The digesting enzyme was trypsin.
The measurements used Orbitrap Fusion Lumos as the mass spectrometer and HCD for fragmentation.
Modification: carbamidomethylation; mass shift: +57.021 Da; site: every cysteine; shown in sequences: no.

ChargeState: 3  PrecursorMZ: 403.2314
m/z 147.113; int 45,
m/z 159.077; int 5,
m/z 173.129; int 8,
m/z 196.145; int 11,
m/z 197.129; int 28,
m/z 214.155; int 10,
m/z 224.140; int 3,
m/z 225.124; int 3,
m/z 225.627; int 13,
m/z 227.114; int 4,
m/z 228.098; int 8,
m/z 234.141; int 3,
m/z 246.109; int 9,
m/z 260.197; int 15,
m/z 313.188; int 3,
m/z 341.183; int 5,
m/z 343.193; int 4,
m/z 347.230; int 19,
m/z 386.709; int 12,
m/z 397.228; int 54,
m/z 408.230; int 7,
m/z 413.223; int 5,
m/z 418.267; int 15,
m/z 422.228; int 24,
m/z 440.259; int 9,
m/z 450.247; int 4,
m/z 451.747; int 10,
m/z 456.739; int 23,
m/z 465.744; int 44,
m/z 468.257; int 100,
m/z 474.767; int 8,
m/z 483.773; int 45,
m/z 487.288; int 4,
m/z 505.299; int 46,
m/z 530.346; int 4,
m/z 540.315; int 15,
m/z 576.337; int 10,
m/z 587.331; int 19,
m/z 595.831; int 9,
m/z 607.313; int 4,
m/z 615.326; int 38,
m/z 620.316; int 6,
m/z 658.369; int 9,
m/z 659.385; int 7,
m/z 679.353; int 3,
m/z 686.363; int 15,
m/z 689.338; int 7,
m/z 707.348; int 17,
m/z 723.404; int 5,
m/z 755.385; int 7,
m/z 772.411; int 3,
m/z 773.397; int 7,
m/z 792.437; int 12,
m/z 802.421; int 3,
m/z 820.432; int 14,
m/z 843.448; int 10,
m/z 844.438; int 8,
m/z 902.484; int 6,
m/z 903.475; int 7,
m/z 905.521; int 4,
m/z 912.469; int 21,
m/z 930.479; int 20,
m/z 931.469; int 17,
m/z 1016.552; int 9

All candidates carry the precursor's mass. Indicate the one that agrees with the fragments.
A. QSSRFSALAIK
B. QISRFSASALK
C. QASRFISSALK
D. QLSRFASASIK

Pick D, QLSRFASASIK. Matched ions (b and y): 3 for A, 8 for B, 5 for C and 10 for D.

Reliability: firm, 99%
Identified fragments:
- 147.113: y1
- 159.077: internal AS
- 214.155: a2
- 224.140: b2-H2O
- 225.124: b2-NH3
- 228.098: internal SAS-H2O
- 234.141: b4-H2O 2+
- 246.109: internal SAS
- 260.197: y2
- 343.193: b6-H2O 2+
- 347.230: y3
- 386.709: b7-H2O 2+
- 397.228: precursor-H2O 3+
- 418.267: y4
- 422.228: b8-H2O 2+
- 440.259: y8 2+
- 465.744: b9-H2O 2+
- 468.257: b4-NH3
- 474.767: y9-H2O 2+
- 483.773: y9 2+
- 487.288: y5-H2O
- 505.299: y5
- 540.315: y10 2+
- 576.337: y6
- 615.326: b5-NH3
- 686.363: b6-NH3
- 723.404: y7
- 772.411: b7-H2O
- 773.397: b7-NH3
- 843.448: b8-H2O
- 844.438: b8-NH3
- 930.479: b9-H2O
- 931.469: b9-NH3